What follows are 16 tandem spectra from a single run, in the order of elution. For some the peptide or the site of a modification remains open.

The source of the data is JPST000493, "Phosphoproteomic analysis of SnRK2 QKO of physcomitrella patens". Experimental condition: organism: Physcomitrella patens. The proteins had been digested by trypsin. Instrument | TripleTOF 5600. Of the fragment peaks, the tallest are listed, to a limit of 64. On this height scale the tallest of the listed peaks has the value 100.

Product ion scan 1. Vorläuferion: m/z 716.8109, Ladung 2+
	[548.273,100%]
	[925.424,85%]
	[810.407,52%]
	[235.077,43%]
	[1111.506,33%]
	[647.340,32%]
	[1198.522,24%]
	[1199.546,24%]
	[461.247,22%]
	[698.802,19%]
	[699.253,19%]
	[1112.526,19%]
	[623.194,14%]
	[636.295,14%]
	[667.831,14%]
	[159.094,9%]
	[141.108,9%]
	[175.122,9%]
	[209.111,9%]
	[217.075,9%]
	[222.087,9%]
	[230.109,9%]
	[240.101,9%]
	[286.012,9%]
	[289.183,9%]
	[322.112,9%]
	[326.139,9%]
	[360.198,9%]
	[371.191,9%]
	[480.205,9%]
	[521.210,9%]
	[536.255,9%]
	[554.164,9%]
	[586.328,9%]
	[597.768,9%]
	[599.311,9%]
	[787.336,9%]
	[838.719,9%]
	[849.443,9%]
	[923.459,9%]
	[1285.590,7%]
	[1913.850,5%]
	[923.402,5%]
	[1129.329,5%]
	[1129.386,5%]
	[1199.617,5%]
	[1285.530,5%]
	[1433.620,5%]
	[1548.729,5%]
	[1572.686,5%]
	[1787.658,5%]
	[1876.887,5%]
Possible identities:
* M[Oxidation]SSWDYVSTGQR: 99%
Ions assigned: 159.09 = imm(W) | 175.12 = y1 | 235.08 = b2 | 322.11 = b3 | 360.20 = y3 | 461.25 = y4 | 548.27 = y5 | 647.34 = y6 | 810.41 = y7 | 925.42 = y8 | 1111.51 = y9 | 1285.59 = y11

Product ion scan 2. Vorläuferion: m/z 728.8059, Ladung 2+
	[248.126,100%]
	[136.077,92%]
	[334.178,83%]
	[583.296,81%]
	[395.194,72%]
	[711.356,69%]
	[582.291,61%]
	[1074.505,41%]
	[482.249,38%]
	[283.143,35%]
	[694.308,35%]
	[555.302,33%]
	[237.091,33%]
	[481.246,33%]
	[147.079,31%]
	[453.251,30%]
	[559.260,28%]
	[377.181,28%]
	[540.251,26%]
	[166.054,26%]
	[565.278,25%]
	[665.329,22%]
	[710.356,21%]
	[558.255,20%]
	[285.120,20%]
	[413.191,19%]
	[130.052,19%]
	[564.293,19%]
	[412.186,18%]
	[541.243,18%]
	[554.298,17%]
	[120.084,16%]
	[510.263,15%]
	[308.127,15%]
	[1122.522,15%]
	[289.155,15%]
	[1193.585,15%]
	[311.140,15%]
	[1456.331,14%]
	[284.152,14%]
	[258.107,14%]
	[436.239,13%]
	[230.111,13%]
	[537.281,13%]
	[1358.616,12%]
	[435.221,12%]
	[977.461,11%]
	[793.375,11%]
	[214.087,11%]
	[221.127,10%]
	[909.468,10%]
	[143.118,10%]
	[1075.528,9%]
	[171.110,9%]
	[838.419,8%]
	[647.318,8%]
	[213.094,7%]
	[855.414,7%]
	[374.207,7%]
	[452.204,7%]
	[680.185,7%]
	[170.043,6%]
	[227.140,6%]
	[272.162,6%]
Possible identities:
* SGS[Phospho]APPSVEGSLAAM[Oxidation]: 70%
* S[Phospho]GSAPPSVEGSLAAM[Oxidation]: 20%
* SGSAPPS[Phospho]VEGSLAAM[Oxidation]: 5%
These differ only in where the modification sits.
Ions assigned, taking the likeliest candidate: 166.05 = y1 | 237.09 = y2 | 285.12 = b4-H3PO4 | 308.13 = y3 | 665.33 = b8-H3PO4 | 694.31 = y7 | 793.38 = y8 | 977.46 = y10 | 1074.51 = y11 | 1122.52 = b13-H3PO4 | 1193.59 = b14-H3PO4

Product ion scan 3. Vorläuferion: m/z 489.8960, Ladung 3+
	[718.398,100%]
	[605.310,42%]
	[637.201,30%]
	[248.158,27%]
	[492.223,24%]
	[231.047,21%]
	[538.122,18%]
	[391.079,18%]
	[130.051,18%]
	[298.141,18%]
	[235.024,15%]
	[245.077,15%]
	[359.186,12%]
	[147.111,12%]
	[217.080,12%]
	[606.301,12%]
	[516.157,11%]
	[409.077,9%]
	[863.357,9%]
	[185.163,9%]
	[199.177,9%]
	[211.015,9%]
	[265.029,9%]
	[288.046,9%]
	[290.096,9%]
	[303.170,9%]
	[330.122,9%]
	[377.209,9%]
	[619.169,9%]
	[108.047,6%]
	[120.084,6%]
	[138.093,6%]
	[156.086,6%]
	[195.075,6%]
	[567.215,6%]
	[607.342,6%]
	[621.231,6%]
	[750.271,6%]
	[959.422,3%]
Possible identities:
* EC[Glutathione]VILIDETK: 90%
Ions assigned: 147.11 = y1 | 217.08 = int DE-CO | 245.08 = int DE | 248.16 = y2 | 359.19 = y3-H2O | 377.21 = y3 | 492.22 = y4 | 538.12 = b2 | 605.31 = y5 | 619.17 = b3-H2O | 621.23 = int C[Glutathione]VI | 637.20 = b3 | 718.40 = y6 | 750.27 = b4 | 863.36 = b5

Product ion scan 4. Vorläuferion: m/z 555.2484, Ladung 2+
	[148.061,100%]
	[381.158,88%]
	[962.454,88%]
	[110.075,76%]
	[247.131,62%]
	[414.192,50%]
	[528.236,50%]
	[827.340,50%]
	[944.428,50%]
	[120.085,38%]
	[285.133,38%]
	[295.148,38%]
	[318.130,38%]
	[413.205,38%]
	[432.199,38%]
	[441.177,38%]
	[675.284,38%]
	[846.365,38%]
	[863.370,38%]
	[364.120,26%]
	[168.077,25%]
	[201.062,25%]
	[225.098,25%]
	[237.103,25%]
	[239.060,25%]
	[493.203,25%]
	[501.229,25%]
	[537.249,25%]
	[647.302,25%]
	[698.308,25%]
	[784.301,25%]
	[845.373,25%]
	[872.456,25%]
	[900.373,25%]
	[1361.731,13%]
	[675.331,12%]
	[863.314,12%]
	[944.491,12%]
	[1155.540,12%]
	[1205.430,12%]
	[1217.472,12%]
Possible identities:
* DQHFFTSVE: 95%
Ions assigned: 148.06 = y1 | 247.13 = y2 | 364.12 = b3-NH3 | 381.16 = b3 | 432.20 = b7^2+ | 647.30 = a5 | 675.28 = b5 | 845.37 = b7-H2O | 863.37 = b7 | 944.43 = b8-H2O | 962.45 = b8

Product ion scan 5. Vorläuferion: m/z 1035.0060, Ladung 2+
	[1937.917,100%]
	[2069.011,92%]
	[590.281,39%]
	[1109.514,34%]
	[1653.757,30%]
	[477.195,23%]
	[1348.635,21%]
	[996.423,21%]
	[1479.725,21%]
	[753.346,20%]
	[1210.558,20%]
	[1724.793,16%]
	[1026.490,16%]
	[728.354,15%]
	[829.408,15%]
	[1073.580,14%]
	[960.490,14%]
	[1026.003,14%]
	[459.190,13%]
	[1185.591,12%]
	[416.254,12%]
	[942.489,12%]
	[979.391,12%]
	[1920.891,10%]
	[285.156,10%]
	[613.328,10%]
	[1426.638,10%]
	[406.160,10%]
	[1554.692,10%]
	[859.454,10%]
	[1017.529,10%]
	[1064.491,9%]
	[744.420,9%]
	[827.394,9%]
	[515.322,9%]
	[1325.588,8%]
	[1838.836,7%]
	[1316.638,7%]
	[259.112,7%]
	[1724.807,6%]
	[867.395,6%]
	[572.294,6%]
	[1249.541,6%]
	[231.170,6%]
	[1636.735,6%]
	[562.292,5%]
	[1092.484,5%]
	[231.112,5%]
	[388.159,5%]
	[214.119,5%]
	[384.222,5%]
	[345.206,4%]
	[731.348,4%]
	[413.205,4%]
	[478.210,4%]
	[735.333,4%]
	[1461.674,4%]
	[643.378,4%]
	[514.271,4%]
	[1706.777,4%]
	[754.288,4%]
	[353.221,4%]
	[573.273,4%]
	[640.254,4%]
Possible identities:
* EFEAIYNELTDTQVANVI: 99%
Ions assigned: 214.12 = int NV | 231.17 = y2 | 259.11 = b2-H2O | 285.16 = int VAN | 345.21 = y3 | 384.22 = int VANV | 406.16 = b3 | 416.25 = y4 | 459.19 = b4-H2O | 477.20 = b4 | 515.32 = y5 | 590.28 = b5 | 643.38 = y6 | 735.33 = b6-H2O | 744.42 = y7 | 753.35 = b6 | 859.45 = y8 | 867.40 = b7 | 942.49 = y9-H2O | 960.49 = y9 | 979.39 = b8-NH3 | 996.42 = b8 | 1026.00 = precursor-H2O^2+ | 1026.49 = precursor-NH3^2+ | 1073.58 = y10 | 1092.48 = b9-NH3 | 1109.51 = b9 | 1185.59 = y11-NH3 | 1210.56 = b10 | 1325.59 = b11 | 1426.64 = b12 | 1479.73 = y13 | 1554.69 = b13 | 1636.74 = b14-NH3 | 1653.76 = b14 | 1706.78 = b15-H2O | 1724.81 = b15 | 1838.84 = b16 | 1920.89 = b17-NH3 | 1937.92 = b17 | 2069.01 = precursor

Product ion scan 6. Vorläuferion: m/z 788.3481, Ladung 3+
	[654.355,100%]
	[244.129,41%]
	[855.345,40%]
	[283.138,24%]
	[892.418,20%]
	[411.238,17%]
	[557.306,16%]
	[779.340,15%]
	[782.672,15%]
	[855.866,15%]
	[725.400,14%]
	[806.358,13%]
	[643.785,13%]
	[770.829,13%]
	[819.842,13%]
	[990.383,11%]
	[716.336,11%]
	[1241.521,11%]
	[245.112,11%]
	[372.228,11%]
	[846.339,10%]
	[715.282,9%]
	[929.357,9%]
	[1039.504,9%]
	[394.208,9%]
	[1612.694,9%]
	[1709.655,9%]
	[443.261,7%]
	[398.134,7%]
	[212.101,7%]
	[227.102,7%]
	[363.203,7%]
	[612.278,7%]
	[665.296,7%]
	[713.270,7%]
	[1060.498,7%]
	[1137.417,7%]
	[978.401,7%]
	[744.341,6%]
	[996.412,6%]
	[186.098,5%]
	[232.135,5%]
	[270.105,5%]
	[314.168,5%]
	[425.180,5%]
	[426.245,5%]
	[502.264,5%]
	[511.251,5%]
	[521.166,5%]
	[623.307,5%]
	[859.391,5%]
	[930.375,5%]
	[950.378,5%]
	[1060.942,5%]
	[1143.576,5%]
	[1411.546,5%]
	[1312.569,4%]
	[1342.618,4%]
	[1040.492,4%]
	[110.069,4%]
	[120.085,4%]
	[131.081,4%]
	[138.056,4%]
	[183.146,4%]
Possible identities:
* S[Phospho]AELSGHDIFSDANNAPNAKPQ: 60%
* SAELS[Phospho]GHDIFSDANNAPNAKPQ: 35%
These differ only in where the modification sits.
Ions assigned, taking the likeliest candidate: 110.07 = imm(H) | 227.10 = y2-NH3 | 244.13 = y2 | 270.11 = b3-H3PO4 | 363.20 = y7^2+ | 372.23 = y3 | 411.24 = int PNAK | 443.26 = y4 | 557.31 = y5 | 654.36 = y6 | 725.40 = y7 | 770.83 = b15-H3PO4^2+ | 779.34 = b8-H3PO4 | 782.67 = precursor-NH3^3+ | 806.36 = b16-H3PO4^2+ | 846.34 = b16-H2O^2+ | 855.35 = b16^2+ | 892.42 = b9-H3PO4 | 990.38 = b9 | 996.41 = b19^2+ | 1039.50 = b10-H3PO4 | 1241.52 = b12-H3PO4 | 1312.57 = b13-H3PO4 | 1709.66 = b16

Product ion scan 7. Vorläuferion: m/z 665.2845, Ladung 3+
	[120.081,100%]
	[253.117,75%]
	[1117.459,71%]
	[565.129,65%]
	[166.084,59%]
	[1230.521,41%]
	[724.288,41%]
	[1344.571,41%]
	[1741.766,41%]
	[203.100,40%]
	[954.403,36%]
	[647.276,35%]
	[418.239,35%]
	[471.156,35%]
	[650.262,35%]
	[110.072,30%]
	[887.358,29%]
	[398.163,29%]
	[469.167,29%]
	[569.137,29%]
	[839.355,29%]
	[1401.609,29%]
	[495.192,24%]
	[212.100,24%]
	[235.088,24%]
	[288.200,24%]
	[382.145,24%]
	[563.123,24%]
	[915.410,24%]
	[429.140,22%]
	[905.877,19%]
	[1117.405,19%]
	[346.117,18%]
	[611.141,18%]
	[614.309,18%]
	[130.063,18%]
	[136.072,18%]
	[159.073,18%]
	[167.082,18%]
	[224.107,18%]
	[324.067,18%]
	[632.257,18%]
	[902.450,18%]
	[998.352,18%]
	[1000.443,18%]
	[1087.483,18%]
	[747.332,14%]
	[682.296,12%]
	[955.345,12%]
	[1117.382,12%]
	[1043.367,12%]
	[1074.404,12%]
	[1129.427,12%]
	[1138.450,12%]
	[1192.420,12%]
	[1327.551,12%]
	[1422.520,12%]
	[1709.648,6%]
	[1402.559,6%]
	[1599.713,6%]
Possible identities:
* TEDINHEDYLNGPNESF: 90%
Ions assigned: 110.07 = imm(H) | 120.08 = imm(F) | 166.08 = y1 | 203.10 = a2 | 253.12 = y2 | 632.26 = y6-H2O | 839.36 = b7 | 905.88 = b16-H2O^2+ | 1117.46 = b9 | 1138.45 = y10-NH3 | 1230.52 = b10 | 1327.55 = b11-NH3 | 1344.57 = b11 | 1401.61 = b12

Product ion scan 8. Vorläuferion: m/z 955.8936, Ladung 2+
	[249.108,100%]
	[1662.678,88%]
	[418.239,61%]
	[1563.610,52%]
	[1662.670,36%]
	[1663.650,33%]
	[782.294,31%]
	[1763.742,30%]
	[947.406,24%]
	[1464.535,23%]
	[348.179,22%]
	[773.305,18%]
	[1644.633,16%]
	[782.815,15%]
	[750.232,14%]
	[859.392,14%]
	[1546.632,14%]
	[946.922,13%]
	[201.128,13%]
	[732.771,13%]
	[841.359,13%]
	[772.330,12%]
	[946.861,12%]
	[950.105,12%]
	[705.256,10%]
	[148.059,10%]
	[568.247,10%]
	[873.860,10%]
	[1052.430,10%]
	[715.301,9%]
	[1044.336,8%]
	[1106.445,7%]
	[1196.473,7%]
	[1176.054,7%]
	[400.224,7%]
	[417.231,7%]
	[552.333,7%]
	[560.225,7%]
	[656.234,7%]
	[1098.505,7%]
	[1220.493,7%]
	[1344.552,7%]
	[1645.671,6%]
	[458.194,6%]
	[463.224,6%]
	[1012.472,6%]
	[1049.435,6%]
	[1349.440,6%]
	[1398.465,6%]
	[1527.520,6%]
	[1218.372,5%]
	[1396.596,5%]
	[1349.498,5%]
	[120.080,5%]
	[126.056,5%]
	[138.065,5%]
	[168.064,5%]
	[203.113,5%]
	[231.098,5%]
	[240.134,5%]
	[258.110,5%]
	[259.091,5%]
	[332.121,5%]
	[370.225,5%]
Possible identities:
* VFSSM[Oxidation]FGSSC[Carbamidomethyl]NEDVVTE: 99%
Ions assigned: 120.08 = imm(F) | 148.06 = y1 | 231.10 = y2-H2O | 249.11 = y2 | 348.18 = y3 | 568.25 = b5 | 715.30 = b6 | 772.33 = b7 | 841.36 = b8-H2O | 1052.43 = y9 | 1106.45 = b10 | 1196.47 = y11 | 1220.49 = b11 | 1349.50 = b12 | 1464.54 = b13 | 1563.61 = b14 | 1645.67 = b15-NH3 | 1662.68 = b15 | 1763.74 = b16

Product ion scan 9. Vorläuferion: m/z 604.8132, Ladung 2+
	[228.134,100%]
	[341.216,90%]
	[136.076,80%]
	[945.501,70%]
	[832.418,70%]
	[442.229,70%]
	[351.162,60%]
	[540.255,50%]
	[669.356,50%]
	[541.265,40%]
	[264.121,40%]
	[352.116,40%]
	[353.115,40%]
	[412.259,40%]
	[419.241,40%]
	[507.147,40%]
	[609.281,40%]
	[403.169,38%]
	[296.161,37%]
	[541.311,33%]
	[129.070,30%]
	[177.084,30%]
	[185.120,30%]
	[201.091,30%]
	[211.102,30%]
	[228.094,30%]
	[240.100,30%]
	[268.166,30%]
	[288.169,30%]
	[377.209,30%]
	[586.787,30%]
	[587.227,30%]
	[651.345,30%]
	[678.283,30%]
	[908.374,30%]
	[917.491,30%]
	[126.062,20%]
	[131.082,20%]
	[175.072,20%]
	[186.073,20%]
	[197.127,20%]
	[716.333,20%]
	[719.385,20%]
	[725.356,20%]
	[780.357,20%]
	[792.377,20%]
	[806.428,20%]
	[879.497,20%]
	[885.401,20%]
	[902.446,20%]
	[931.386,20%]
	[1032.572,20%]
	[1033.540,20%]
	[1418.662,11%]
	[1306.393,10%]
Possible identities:
* VQLAEQYLSSA: 99%
Ions assigned: 136.08 = imm(Y) | 177.08 = y2 | 228.13 = b2 | 264.12 = y3 | 341.22 = b3 | 377.21 = y4 | 412.26 = b4 | 442.23 = int QLAE | 651.35 = b6-H2O | 669.36 = b6 | 832.42 = b7 | 945.50 = b8

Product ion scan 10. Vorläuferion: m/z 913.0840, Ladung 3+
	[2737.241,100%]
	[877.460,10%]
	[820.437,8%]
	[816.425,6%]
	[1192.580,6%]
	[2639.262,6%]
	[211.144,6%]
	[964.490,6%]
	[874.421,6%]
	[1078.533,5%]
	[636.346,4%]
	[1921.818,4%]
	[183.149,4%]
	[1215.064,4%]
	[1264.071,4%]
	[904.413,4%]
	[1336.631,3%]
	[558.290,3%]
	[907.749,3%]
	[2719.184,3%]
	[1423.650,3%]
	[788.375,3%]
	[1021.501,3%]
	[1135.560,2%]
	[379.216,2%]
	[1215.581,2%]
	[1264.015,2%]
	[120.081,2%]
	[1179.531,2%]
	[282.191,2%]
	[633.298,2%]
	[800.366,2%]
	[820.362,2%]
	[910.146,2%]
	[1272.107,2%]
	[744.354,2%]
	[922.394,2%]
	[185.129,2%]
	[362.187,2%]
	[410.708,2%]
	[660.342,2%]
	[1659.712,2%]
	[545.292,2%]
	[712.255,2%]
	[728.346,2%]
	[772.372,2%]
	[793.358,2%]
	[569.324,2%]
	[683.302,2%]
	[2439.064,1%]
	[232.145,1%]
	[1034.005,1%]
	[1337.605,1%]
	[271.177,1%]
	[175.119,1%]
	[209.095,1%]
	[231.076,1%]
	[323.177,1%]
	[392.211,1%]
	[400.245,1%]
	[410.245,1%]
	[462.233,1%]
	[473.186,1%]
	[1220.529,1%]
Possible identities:
* PLAQYSRPS[Phospho]SFSGSGGGGSGPSGSLFGR: 40%
* PLAQYSRPSS[Phospho]FSGSGGGGSGPSGSLFGR: 40%
* PLAQYSRPSSFS[Phospho]GSGGGGSGPSGSLFGR: 10%
These differ only in where the modification sits.
Ions assigned, taking the likeliest candidate: 120.08 = imm(F) | 175.12 = y1 | 183.15 = a2 | 211.14 = b2 | 232.15 = y2 | 362.19 = y7^2+ | 379.22 = y3 | 410.25 = b4 | 636.35 = y6 | 660.34 = b6 | 816.43 = b7 | 820.36 = y19-H2O^2+ | 820.44 = y8 | 877.46 = y9 | 922.39 = b19-NH3^2+ | 964.49 = y10 | 1021.50 = y11 | 1034.01 = y23-H3PO4^2+ | 1078.53 = y12 | 1135.56 = y13 | 1179.53 = y25-H3PO4^2+ | 1192.58 = y14 | 1215.06 = y26-H3PO4^2+ | 1264.07 = y26^2+ | 1336.63 = y16 | 1423.65 = y17 | 1659.71 = b16 | 1921.82 = y21 | 2439.06 = y25-NH3 | 2737.24 = precursor

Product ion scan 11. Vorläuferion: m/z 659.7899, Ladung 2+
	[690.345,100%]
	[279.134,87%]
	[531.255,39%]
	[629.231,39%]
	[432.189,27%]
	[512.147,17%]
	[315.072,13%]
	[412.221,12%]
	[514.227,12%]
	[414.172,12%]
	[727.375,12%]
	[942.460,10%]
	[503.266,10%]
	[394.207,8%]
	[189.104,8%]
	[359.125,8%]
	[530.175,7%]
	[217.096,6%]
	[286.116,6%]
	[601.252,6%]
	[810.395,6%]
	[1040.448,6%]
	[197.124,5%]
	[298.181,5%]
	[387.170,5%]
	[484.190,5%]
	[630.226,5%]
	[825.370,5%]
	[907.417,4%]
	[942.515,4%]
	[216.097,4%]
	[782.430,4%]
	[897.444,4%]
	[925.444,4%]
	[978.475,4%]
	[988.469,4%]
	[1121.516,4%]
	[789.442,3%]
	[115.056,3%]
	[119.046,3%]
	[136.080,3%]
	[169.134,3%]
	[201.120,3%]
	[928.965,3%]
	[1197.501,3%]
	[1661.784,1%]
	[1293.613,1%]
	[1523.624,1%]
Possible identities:
* S[Phospho]FSQVPVTNPY: 98%
Ions assigned: 216.10 = int SQ | 217.10 = b2-H3PO4 | 279.13 = y2 | 315.07 = b2 | 412.22 = int SQVP | 432.19 = b4-H3PO4 | 512.15 = b4-H2O | 530.18 = b4 | 531.26 = b5-H3PO4 | 629.23 = b5 | 690.35 = y6 | 727.38 = b7-H3PO4 | 825.37 = b7 | 942.46 = b9-H3PO4 | 1040.45 = b9

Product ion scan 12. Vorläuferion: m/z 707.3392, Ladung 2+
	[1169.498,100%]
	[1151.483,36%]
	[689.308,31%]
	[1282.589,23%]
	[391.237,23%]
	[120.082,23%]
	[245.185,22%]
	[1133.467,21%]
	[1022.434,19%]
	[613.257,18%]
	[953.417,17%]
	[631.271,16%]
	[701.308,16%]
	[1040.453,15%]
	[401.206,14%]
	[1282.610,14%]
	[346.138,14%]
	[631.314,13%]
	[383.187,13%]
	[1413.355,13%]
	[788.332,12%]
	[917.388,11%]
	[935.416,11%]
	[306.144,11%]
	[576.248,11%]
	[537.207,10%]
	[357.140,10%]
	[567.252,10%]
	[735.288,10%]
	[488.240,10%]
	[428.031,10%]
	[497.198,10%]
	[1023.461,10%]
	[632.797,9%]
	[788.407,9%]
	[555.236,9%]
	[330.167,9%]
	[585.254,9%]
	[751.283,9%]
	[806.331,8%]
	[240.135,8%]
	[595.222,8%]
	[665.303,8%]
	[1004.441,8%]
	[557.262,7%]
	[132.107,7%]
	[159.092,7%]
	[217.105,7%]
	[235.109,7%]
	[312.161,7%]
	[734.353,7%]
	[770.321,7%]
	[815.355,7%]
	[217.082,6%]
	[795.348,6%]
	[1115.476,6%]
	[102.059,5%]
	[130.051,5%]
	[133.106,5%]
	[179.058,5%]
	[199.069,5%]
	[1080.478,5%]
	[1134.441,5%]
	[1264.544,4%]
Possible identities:
* LGTESSGSSFSEIL: 85%
Ions assigned: 120.08 = imm(F) | 217.08 = int ES | 235.11 = int SF | 245.19 = y2 | 330.17 = int SEI | 383.19 = b4-H2O | 401.21 = b4 | 488.24 = b5 | 557.26 = b6-H2O | 701.31 = b8-H2O | 788.33 = b9-H2O | 935.42 = b10-H2O | 953.42 = b10 | 1022.43 = b11-H2O | 1040.45 = b11 | 1151.48 = b12-H2O | 1169.50 = b12 | 1264.54 = b13-H2O | 1282.59 = b13

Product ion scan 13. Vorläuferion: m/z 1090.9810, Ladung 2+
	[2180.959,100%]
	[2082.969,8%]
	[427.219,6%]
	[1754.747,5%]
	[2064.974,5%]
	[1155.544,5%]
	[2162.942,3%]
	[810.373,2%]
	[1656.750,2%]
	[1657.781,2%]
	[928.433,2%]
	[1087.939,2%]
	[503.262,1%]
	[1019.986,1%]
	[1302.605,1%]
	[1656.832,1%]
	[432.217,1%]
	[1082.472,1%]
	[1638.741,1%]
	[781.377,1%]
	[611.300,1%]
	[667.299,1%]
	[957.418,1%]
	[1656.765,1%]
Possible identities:
* PSLEPSTS[Phospho]FPTFGSYAGNNK: 60%
* PSLEPST[Phospho]SFPTFGSYAGNNK: 20%
These differ only in where the modification sits.
Ions assigned, taking the likeliest candidate: 427.22 = b4 | 432.22 = y4 | 503.26 = y5 | 611.30 = b6 | 781.38 = b8-H3PO4 | 810.37 = y8 | 928.43 = b9-H3PO4 | 1082.47 = precursor-NH3^2+ | 1155.54 = y11 | 1302.61 = y12 | 1656.77 = y16-H3PO4 | 1657.78 = y16-H3PO4 isotope | 1754.75 = y16 | 2180.96 = precursor

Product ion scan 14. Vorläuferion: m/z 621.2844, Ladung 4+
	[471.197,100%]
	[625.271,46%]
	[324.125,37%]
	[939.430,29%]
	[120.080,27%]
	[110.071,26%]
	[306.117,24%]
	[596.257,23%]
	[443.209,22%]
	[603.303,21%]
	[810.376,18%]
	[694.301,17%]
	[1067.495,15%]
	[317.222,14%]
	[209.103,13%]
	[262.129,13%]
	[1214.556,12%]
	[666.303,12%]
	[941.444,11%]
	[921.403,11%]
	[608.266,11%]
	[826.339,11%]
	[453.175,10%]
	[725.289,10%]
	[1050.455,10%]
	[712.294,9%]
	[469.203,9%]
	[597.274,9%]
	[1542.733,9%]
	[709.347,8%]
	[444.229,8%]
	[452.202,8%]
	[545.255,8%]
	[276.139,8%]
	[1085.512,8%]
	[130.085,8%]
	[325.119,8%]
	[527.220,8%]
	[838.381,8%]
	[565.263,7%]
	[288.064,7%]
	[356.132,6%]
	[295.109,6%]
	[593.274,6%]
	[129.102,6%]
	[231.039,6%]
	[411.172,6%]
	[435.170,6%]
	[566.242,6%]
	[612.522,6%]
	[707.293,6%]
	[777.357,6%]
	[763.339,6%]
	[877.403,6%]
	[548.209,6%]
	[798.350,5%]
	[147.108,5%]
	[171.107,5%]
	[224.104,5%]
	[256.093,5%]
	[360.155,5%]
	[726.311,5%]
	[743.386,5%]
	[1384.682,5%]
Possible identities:
* HADFPGSNNGTGLFQTIC[Glutathione]GLK: 90%
Ions assigned: 110.07 = imm(H) | 120.08 = imm(F) | 129.10 = y1-H2O | 130.09 = y1-NH3 | 209.10 = b2 | 306.12 = b3-H2O | 317.22 = y3 | 324.13 = b3 | 360.16 = int DFP | 471.20 = b4 | 527.22 = int PGSNNG | 597.27 = a6 | 625.27 = b6 | 694.30 = b7-H2O | 712.29 = b7 | 725.29 = y4 | 763.34 = b15-H2O^2+ | 798.35 = a8 | 826.34 = b8 | 838.38 = y5 | 877.40 = y14-NH3^2+ | 921.40 = y6-H2O | 939.43 = y6 | 1050.46 = y7-NH3 | 1067.50 = y7 | 1214.56 = y8 | 1384.68 = y10 | 1542.73 = y12

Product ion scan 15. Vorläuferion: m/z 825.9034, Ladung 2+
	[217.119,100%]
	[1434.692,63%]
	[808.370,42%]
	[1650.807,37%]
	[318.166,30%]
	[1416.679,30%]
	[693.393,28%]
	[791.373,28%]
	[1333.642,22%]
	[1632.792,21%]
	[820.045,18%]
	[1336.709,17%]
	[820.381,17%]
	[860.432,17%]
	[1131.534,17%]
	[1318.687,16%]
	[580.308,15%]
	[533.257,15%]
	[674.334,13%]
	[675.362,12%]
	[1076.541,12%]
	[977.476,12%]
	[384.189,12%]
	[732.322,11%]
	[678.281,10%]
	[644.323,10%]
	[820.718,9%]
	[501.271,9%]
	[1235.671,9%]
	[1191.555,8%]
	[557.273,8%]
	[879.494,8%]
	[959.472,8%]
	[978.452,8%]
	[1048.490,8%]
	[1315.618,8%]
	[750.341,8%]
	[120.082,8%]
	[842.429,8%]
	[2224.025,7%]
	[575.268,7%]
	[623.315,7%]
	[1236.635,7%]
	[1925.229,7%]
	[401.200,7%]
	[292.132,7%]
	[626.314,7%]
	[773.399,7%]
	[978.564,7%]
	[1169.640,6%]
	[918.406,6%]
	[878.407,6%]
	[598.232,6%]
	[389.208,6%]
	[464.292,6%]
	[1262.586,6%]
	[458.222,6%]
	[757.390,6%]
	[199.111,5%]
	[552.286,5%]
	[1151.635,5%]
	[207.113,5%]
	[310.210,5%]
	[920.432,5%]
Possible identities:
* LNSS[Phospho]PVISVVDAATPT: 85%
* LNS[Phospho]SPVISVVDAATPT: 10%
These differ only in where the modification sits.
Ions assigned, taking the likeliest candidate: 199.11 = y2-H2O | 217.12 = y2 | 310.21 = int PVI | 318.17 = y3 | 384.19 = b4-H3PO4 | 389.21 = y4 | 575.27 = y6 | 580.31 = b6-H3PO4 | 674.33 = y7 | 678.28 = b6 | 693.39 = b7-H3PO4 | 773.40 = y8 | 791.37 = b7 | 842.43 = y9-H2O | 860.43 = y9 | 878.41 = b8 | 879.49 = b9-H3PO4 | 959.47 = b9-H2O | 977.48 = b9 | 978.56 = b10-H3PO4 | 1076.54 = b10 | 1151.64 = y12-H2O | 1169.64 = y12 | 1191.56 = b11 | 1235.67 = b13-H3PO4 | 1262.59 = b12 | 1315.62 = b13-H2O | 1333.64 = b13 | 1336.71 = b14-H3PO4 | 1416.68 = b14-H2O | 1434.69 = b14 | 1650.81 = precursor

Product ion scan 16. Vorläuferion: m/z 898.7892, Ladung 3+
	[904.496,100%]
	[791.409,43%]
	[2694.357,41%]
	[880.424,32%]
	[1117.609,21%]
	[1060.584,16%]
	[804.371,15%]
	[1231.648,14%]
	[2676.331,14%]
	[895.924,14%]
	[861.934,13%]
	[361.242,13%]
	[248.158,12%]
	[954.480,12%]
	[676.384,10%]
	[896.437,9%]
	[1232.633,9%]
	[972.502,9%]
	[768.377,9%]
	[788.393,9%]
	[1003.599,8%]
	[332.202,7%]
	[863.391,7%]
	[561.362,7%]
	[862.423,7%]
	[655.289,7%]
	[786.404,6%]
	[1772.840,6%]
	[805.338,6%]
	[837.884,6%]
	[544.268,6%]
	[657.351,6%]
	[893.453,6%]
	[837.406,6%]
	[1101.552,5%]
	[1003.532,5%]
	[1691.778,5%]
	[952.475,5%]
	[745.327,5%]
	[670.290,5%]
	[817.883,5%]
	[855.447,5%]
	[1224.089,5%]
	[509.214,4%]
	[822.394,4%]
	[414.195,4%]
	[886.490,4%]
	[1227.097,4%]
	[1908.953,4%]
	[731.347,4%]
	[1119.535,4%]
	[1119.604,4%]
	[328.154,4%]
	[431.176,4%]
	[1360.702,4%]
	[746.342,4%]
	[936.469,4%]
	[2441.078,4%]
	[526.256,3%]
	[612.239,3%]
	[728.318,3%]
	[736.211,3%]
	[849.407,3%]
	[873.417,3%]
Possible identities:
* GLAN[Deamidated]GTGTLSVFTNENGGVIDDTVITK: 95%
Ions assigned: 248.16 = y2 | 361.24 = y3 | 414.20 = b5 | 431.18 = int DDTV | 561.36 = y5 | 676.38 = y6 | 768.38 = b9-H2O | 786.40 = b9 | 788.39 = y15^2+ | 791.41 = y7 | 861.93 = y16^2+ | 873.42 = b10 | 886.49 = y8-H2O | 904.50 = y8 | 954.48 = b11-H2O | 972.50 = b11 | 1060.58 = y10 | 1101.55 = b12-H2O | 1117.61 = y11 | 1227.10 = y24^2+ | 1231.65 = y12 | 1360.70 = y13 | 1691.78 = b18 | 1772.84 = b19-H2O | 1908.95 = y18